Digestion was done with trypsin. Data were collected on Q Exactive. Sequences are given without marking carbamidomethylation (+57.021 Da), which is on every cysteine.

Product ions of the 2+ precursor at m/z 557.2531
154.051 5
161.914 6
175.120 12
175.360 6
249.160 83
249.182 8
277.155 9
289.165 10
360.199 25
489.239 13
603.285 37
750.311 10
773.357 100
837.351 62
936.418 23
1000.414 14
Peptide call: IYSM(ox)NEANR, probability 99%
Mods: oxidation on M4
Molecular formula: C45H72N14O17S
Monoisotopic mass: 1112.4921 Da
Explained intensity: 94%
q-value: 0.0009
Neutral mass: 1112.492 Da
Order not shown by the fragments: none
Peak annotations:
773.357 y7-CH4SO
249.160 a2
837.351 y7
603.285 y5
360.199 y3
936.418 y8-CH4SO
1000.414 y8
489.239 y4
175.120 y1
289.165 y2
750.311 y6
277.155 b2